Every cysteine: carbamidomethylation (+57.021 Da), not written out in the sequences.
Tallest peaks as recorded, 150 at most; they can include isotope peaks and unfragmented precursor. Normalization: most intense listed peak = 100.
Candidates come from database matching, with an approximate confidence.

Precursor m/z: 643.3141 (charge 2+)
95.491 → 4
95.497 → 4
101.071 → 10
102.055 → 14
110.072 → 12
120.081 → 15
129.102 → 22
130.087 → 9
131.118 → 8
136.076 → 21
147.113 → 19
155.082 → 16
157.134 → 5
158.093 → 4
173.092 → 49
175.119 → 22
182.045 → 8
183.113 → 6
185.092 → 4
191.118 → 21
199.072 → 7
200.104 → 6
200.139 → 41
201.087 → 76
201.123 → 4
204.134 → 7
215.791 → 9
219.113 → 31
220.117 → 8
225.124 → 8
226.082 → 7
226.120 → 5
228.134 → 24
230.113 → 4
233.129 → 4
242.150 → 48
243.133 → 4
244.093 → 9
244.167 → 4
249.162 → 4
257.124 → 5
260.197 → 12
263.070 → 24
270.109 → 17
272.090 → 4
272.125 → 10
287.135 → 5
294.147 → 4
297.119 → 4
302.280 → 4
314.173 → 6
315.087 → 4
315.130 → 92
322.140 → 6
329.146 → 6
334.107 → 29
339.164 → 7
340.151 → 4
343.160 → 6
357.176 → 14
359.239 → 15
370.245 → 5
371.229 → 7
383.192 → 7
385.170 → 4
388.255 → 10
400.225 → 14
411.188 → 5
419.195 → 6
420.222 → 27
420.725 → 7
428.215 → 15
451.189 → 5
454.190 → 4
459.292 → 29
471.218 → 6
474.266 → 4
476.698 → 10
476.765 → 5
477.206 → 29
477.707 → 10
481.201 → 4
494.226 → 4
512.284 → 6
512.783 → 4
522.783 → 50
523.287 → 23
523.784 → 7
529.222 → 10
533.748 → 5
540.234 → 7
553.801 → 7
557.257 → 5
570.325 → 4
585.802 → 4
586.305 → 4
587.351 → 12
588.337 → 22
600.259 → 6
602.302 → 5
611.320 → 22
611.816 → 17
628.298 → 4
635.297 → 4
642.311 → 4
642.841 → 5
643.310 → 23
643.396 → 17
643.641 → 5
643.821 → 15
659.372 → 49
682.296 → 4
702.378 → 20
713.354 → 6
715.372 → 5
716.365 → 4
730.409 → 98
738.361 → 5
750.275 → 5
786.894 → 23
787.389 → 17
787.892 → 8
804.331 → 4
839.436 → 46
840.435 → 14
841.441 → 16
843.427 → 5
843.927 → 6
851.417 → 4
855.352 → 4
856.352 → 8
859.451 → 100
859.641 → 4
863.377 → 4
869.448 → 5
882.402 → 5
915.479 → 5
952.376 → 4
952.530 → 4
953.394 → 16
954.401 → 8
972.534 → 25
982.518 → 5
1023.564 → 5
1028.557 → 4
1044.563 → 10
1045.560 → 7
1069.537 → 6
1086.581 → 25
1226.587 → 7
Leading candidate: DM[Oxidation]AIHDLDIAR, 90%
Modified residues: oxidation on M2
Elemental formula: C53H88N16O19S
Calculated monoisotopic mass: 1284.6132 Da
Precursor error: +0.3 ppm
Share of listed intensity explained: 19%
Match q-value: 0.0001
Protein match: Oxidoreductase, NAD-binding, myo-inositol 2-dehydrogenase (Esi_0110_0059, D7FHR9)
Location: 196-206
Organism: Ectocarpus siliculosus
Order not shown by the fragments: I9-A10
Fragment annotation: 839.436 = y7, 334.107 = b3, 420.222 = y7^2+, 263.070 = b2, 643.310 = parent^2+, 175.119 = y1, 611.320 = parent-CH4SO^2+, 702.378 = y6, 611.816 = parent-CH4SO^2+ iso1, 270.109 = b3-CH4SO, 359.239 = y3, 840.435 = y7 iso1, 110.072 = immonium H, 587.351 = y5, 199.072 = b2-CH4SO, 553.801 = y10-CH4SO^2+, 420.725 = y7^2+ iso1, 383.192 = b4-CH4SO, 512.284 = y9^2+, 476.765 = y8^2+, 1023.564 = y9, 952.530 = y8, 570.325 = y5-NH3, 158.093 = y1-NH3, 474.266 = y4, 586.305 = y10^2+ iso1, 585.802 = y10^2+, 512.783 = y9^2+ iso1

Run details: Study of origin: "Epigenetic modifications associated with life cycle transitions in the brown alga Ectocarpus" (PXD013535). The sample originates from Ectocarpus siliculosus. Conditions of this sample: strain: Ec32; material: histones from isolated nuclei; extract: acid-extracted histones, SDS-PAGE gel band, protease digest. Digestion protease: trypsin. Instrument: Q Exactive HF-X, HCD.